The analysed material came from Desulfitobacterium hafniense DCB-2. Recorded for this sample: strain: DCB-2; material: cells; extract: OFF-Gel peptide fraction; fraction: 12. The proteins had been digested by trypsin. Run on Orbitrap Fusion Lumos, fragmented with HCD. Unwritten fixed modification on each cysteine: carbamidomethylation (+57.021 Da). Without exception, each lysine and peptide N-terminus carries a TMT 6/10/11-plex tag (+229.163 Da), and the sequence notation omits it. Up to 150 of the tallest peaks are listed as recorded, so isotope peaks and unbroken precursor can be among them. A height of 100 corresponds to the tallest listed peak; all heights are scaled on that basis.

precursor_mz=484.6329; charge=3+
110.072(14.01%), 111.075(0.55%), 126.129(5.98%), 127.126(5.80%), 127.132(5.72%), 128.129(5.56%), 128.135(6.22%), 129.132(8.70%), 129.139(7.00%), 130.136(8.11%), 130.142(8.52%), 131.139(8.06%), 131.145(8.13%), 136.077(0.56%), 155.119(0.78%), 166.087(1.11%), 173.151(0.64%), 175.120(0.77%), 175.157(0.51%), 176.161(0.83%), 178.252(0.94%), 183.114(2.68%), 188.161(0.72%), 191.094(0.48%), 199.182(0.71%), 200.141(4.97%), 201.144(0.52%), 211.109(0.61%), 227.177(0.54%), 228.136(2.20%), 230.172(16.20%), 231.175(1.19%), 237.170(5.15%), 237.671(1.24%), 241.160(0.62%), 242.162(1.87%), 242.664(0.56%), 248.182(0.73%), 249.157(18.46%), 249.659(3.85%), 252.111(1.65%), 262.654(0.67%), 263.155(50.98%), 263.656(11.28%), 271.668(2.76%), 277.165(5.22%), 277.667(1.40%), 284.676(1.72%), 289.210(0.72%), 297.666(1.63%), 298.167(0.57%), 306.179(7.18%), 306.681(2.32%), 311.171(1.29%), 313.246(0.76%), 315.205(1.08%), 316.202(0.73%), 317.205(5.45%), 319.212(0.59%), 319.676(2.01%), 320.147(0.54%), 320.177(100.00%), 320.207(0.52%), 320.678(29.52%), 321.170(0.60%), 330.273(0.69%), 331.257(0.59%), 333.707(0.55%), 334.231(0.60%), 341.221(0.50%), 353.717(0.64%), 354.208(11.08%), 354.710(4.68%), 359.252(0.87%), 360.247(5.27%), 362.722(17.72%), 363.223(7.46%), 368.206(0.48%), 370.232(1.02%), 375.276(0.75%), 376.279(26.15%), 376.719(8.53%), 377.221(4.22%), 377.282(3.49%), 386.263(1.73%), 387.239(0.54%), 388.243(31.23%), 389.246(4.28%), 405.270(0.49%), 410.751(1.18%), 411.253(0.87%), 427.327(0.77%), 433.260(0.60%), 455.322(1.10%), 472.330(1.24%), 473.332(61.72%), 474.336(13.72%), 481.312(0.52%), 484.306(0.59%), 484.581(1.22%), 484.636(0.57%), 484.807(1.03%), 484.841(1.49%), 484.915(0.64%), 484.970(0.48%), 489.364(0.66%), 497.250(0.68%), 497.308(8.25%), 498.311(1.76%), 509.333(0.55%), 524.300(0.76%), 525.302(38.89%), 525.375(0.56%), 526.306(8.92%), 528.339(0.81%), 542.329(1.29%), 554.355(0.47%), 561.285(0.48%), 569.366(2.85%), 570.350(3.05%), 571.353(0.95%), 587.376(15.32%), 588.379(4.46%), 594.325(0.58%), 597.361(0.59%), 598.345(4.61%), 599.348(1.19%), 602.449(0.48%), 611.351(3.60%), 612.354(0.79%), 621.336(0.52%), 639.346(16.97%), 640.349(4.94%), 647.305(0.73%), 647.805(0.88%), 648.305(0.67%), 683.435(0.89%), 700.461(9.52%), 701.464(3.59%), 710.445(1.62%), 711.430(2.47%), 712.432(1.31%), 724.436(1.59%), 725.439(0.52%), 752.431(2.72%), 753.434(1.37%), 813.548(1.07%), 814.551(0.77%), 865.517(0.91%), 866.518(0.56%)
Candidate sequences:
* SAHNILNPK: 0.99
Modifications: only the fixed ones; Elemental formula: C59[13C]8H112N16[15N]2O17; Calculated monoisotopic mass: 1450.8662 Da; Intensity explained: 81%; Cleavages seen: 8 of 8; From protein: DNA-directed RNA polymerase subunit beta' (rpoC, Q250N9); Location: 481-489; Neutral mass: 1450.877 Da; Specificity: one end was not made by the enzyme; Order not shown by the fragments: none
Marked peaks: immonium H (110.07), immonium H isotope (111.08), reporter ion (126.13), reporter ion (127.13), reporter ion (127.13), reporter ion (128.13), reporter ion (128.14), reporter ion (129.13), reporter ion (129.14), reporter ion (130.14), reporter ion (130.14), reporter ion (131.14), reporter ion (131.15), IL-CO internal (199.18), NI-CO internal (200.14), NI-CO internal isotope (201.14), IL internal (227.18), NI internal (228.14), cleaved tag (230.17), cleaved tag isotope (231.18), y2++ (237.17), y2++ isotope (237.67), HN internal (252.11), b3++ (263.16), b3++ isotope (263.66), a1+ (289.21), b4-H2O++ (311.17), b1+ (317.21), b4++ (320.18), b4++ isotope (320.68), NIL internal (341.22), y1-NH3+ (359.25), a2+ (360.25), b5-NH3++ (368.21), b2-H2O+ (370.23), y1+ (376.28), b5++ (376.72), b5++ isotope (377.22), y1+ isotope (377.28), b2+ (388.24), b2+ isotope (389.25), b6++ (433.26), y2-H2O+ (455.32), y2+ (473.33), y2+ isotope (474.34), precursor+++ (484.64), a3+ (497.31), a3+ isotope (498.31), b3+ (525.30), b3+ isotope (526.31), y3-H2O+ (569.37), y3-NH3+ (570.35), y3-NH3+ isotope (571.35), y3+ (587.38), y3+ isotope (588.38), a4+ (611.35), a4+ isotope (612.35), b4-H2O+ (621.34), b4+ (639.35), b4+ isotope (640.35), y4-NH3+ (683.44), y4+ (700.46), y4+ isotope (701.46), a5+ (724.44), a5+ isotope (725.44), b5+ (752.43), b5+ isotope (753.43), y5+ (813.55), y5+ isotope (814.55), b6+ (865.52), b6+ isotope (866.52)